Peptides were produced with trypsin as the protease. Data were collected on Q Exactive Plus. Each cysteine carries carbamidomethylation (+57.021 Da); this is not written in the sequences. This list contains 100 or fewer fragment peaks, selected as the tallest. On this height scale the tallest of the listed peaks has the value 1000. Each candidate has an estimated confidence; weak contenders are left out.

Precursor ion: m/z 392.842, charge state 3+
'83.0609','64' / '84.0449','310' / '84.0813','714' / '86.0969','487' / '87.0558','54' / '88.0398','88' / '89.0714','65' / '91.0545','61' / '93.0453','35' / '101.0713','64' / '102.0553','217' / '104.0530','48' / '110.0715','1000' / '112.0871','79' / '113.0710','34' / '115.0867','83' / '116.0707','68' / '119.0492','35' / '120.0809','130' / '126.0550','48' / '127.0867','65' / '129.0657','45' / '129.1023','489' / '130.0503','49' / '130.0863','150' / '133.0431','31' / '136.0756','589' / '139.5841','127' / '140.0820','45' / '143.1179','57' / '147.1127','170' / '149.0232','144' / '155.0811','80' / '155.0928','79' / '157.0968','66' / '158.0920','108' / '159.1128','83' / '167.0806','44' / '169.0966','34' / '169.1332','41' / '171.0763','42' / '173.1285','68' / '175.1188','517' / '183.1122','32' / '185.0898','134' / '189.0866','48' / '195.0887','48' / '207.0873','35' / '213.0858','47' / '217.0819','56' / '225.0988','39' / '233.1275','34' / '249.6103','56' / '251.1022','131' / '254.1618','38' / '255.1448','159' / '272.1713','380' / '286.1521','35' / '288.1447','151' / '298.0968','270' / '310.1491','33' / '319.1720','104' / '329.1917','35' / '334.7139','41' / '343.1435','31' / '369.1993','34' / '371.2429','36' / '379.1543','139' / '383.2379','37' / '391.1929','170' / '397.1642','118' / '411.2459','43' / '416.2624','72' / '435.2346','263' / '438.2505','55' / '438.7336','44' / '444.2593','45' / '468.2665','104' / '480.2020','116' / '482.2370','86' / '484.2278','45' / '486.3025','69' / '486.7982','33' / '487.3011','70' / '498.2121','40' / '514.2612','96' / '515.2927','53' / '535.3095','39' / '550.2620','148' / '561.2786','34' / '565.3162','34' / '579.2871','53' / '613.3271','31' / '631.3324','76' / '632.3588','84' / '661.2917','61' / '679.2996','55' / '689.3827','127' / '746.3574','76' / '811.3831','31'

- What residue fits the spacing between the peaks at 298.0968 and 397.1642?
  Here the gap is 99.0674, a match for valine (V) with its residue mass of 99.0684.

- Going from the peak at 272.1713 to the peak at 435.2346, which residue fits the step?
  The distance between the peaks is 163.0633, which fits the residue mass of tyrosine (Y), 163.0633.

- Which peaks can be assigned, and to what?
  y1 175.12, y2 272.17, y3 435.23, y4 550.26, y5 679.30, b2 298.10, b3 397.16, b4 498.21, b4^2 249.61, y1-NH3 158.09, y2-H2O 254.16, y2-NH3 255.14, y5-H2O 661.29, b3-H2O 379.15, b4-H2O 480.20, immonium E-H2O 84.04, immonium D 88.04, immonium E 102.06, immonium H 110.07, immonium R-NH3 112.09, immonium C(cam) 133.04, immonium Y 136.08

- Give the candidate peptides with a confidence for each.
    HCVTEDYPR - 99%

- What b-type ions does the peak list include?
  b2, b3 and b4.

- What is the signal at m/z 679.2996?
  m/z 679.2996 is due to y5, that is, the last 5 residues (EDYPR), charge 1+.